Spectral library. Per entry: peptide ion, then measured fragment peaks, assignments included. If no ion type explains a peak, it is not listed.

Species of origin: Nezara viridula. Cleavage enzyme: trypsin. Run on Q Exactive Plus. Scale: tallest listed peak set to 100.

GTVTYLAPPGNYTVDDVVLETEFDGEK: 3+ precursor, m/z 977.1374
240.134 7 b3-H2O+
265.118 8 int TY
330.129 6 int VDD
333.176 33 y3+
341.181 7 b4-H2O+
360.192 5 int TYL-H2O
366.176 6 int PPGN
378.201 5 int TYL
448.204 16 y4+
504.243 10 b5-H2O+
529.239 10 int PPGNY
595.271 25 y5+
617.329 18 b6-H2O+
630.288 7 int PPGNYT
635.339 8 b6+
678.380 8 a7+
688.366 48 b7-H2O+
706.381 22 b7+
724.311 21 y6+
825.360 44 y7+
936.398 11 y8-H2O+
954.402 59 y8+
1049.480 5 y9-H2O+
1063.989 5 y19++
1067.486 69 y9+
1103.512 18 y20-H2O++
1112.517 100 y20++
1148.033 5 y21++
1148.546 10 y10-H2O+
1166.556 43 y10+
1265.616 6 y11+
1266.623 6 y11+ isotope
1380.656 9 y12+
1495.680 14 y13+
1594.745 7 y14+
1664.780 5 b16+
1695.798 5 y15+
1763.849 5 b17+
Confidence: almost certain, 99%

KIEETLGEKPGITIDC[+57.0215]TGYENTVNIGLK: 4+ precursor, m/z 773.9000
216.097 12 int NT
221.091 12 int GY
260.195 11 y2+
265.117 13 int YE-CO
293.113 18 int YE
317.217 45 y3+
330.164 6 int TID
420.747 6 y8-H2O++
430.302 22 y4+
500.268 10 b4+
544.345 70 y5+
597.320 16 int PGITID
601.317 13 b5+
643.412 71 y6+
648.370 17 b12++
689.877 16 b13-H2O++
698.885 34 b13++
714.399 28 b6+
744.461 54 y7+
755.426 22 b14++
755.930 24 b14++ isotope
812.942 64 b15++
817.402 11 b22+++
840.486 15 y8-H2O+
841.479 32 y8-NH3+
858.503 100 y8+
892.947 11 b16++
893.453 13 b16++ isotope
900.461 43 b8+
943.478 15 b17++
962.981 18 b18-H2O++
969.534 23 y9-H2O+
970.524 48 y9-NH3+
971.992 74 b18++
987.546 76 y9+
1028.557 20 b9+
1044.507 12 b19-H2O++
1053.523 19 b19++
1118.034 16 b20++
1133.574 6 y10-NH3+
1150.613 19 y10+
1190.596 15 y11-NH3+
1207.626 27 y11+
Confidence: almost certain, 99%